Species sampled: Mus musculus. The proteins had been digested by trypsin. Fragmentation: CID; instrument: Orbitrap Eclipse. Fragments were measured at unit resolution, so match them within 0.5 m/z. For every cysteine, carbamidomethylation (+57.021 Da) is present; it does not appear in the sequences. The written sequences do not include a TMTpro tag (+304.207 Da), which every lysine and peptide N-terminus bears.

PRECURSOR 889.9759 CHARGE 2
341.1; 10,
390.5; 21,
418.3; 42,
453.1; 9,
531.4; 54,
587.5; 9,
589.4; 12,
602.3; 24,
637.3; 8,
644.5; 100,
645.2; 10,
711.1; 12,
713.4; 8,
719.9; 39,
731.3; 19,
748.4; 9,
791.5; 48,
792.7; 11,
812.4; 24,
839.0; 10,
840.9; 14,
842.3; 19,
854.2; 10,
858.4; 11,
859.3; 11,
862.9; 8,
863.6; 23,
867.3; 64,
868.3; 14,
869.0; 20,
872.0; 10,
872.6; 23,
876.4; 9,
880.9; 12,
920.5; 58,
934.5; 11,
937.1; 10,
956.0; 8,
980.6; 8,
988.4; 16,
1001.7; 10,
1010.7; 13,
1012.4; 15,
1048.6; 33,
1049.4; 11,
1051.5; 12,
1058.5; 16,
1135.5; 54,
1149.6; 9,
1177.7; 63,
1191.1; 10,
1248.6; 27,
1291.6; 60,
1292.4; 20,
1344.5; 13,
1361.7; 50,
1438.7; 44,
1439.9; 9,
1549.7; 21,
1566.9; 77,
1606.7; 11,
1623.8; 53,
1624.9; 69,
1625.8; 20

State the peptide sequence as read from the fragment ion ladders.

The precursor ion at m/z 889.9759 carries charge 2+, so its neutral mass is 1777.937 Da.

The y series goes from the C-terminus, and its starting value is water plus a proton (19.018):
y ion 341.1: +322.1 = a gap, not read here
y ion 602.3: +261.2 = maybe C(+57.02) + T, or F + N, or M(+15.99) + N; order not shown
y ion 731.3: +129.0 = E
y ion 988.4: +257.1 = maybe A + W, or C(+57.02) + P, or E + Q, or R + T; order not shown
y ion 1135.5: +147.1 = F
y ion 1248.6: +113.1 = L/I
y ion 1361.7: +113.1 = L/I
Step from the last y ion to MH+: 417.2 = L/I with the terminal +304.21

Series: b; read from: N-terminus; start: a proton (1.007):
b1 418.3: +417.3 = L/I with the terminal +304.21
b2 531.4: +113.1 = L/I
b3 644.5: +113.1 = L/I
b4 791.5: +147.0 = F
b5 920.5: +129.0 = E
b6 1048.6: +128.1 = Q
b7 1177.7: +129.1 = E
b8 1291.6: +113.9 = N
b9 1438.7: +147.1 = F
b10 1566.9: +128.2 = Q
b11 1623.8: +56.9 = G
MH+ - H2O - last b ion: 137.1 = H

The match is IIIFEQENFQGH (calculated mass 1777.932 Da). Telling L from I takes more than these masses.

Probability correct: 99%
Annotated peaks: 341.1 (y3) | 418.3 (b1) | 531.4 (b2) | 602.3 (y5) | 644.5 (b3) | 731.3 (y6) | 791.5 (b4) | 792.7 (b4+i) | 880.9 (parent-H2O^2) | 920.5 (b5) | 988.4 (y8) | 1048.6 (b6) | 1135.5 (y9) | 1177.7 (b7) | 1248.6 (y10) | 1291.6 (b8) | 1361.7 (y11) | 1438.7 (b9) | 1439.9 (b9+i) | 1549.7 (b10-NH3) | 1566.9 (b10) | 1623.8 (b11)